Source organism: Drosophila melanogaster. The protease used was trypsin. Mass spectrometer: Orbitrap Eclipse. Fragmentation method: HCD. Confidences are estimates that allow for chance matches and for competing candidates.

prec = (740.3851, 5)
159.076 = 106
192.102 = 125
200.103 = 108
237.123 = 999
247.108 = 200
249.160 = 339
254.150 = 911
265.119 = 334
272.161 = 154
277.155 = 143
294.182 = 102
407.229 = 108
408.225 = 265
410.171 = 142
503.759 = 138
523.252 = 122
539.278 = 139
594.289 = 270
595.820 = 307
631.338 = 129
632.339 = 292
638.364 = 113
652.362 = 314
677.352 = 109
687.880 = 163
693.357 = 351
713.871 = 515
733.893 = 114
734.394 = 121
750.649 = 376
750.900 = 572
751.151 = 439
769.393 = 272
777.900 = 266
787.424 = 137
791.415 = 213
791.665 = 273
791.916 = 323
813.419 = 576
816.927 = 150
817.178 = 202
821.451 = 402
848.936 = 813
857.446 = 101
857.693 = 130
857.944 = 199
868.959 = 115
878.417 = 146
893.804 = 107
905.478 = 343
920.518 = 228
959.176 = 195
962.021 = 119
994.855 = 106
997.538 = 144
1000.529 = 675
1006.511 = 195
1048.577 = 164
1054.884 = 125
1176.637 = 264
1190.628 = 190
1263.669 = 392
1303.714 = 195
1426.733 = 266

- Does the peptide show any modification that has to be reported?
  No, there is none to report.

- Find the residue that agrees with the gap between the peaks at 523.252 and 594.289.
  The residue mass of alanine (A) is 71.037, which matches the gap of 71.037.

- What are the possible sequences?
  {"GTLYTYPENFRAYKALIAAQYSGAQVKVADNFK": "99%"}

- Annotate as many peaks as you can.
  b2 159.076
AQ internal 200.103
YT-CO internal 237.123
YT-H2O internal 247.108
b3-H2O 254.150
YT internal 265.119
b3 272.161
y2-NH3 277.155
y2 294.182
y3 408.225
y4 523.252
y5 594.289
y12 2+ 632.339
y6 693.357
y13 2+ 713.871
y14-NH3 2+ 769.393
y14 2+ 777.900
y15 2+ 813.419
y7 821.451
y16 2+ 848.936
y17 2+ 905.478
y8 920.518
y18 2+ 962.021
y19 2+ 997.538
y27 3+ 1000.529
y9 1048.577
y28 3+ 1054.884
y11 1176.637
y12 1263.669
y13 1426.733